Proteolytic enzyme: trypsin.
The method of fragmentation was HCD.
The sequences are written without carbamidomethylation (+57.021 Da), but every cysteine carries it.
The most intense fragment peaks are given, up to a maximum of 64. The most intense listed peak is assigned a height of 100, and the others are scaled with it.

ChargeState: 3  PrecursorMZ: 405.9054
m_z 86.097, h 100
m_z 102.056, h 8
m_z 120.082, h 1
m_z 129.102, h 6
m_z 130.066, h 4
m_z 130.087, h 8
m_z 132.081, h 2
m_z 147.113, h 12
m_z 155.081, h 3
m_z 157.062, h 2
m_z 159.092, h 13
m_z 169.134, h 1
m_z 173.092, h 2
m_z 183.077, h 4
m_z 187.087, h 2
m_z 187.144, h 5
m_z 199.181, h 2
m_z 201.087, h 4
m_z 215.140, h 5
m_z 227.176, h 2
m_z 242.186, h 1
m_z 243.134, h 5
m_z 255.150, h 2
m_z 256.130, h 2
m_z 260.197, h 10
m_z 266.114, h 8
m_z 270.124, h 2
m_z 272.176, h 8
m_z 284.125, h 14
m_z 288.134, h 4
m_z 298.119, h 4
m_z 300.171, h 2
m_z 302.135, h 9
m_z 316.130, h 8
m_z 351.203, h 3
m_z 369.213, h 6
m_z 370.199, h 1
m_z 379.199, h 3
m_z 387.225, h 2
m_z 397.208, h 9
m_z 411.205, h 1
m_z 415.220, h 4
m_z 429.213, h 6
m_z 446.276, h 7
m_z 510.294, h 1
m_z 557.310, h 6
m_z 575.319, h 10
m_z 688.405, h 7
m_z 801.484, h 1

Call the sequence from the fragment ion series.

Precursor m/z 405.9054, charge 3+, neutral mass 1214.694 Da.

y series, C-terminal end first, starting from the mass of water plus a proton (19.018):
y1 147.113: +128.095 = K
y2 260.197: +113.084 = L/I
y3 446.276: +186.079 = W
y4 575.319: +129.043 = E
y5 688.405: +113.086 = L/I
y6 801.484: +113.079 = L/I
Going from the last y ion to the whole peptide (MH+): 414.22 = an unread stretch

Here is the b series, read from the N-terminus and starting from a proton (1.007):
b2 201.087: +200.080 = a gap that may be A + E (this step gives no order)
b3 302.135: +101.048 = T
b4 415.220: +113.085 = L/I

Together the steps give [200.080]TLLLEWLK, with each open stretch written as its mass. Mass does not tell L from I, so L stands for either.

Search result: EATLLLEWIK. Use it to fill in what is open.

EA accounts for the 200.080 gap (calc. 200.080).
The peptide's calculated mass is 1214.691 Da.

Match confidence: confident, 99%
Annotated peaks: 147.11 is y1, 260.20 is y2, 446.28 is y3, 575.32 is y4, 688.41 is y5, 801.48 is y6, 201.09 is b2, 302.14 is b3, 415.22 is b4, 129.10 is y1-H2O, 130.09 is y1-NH3, 242.19 is y2-H2O, 557.31 is y4-H2O, 183.08 is b2-H2O, 284.13 is b3-H2O, 397.21 is b4-H2O, 510.29 is b5-H2O, 102.06 is a1, 173.09 is a2, 387.23 is a4, 187.14 is int TL-CO, 199.18 is int LL-CO, 215.14 is int TL, 227.18 is int LL, 243.13 is int LE, 272.18 is int WI-CO, 288.13 is int EW-CO, 298.12 is int EW-H2O, 300.17 is int WI, 316.13 is int EW, 411.21 is int LEW-H2O, 429.21 is int LEW, 86.10 is immonium L/I, 159.09 is immonium W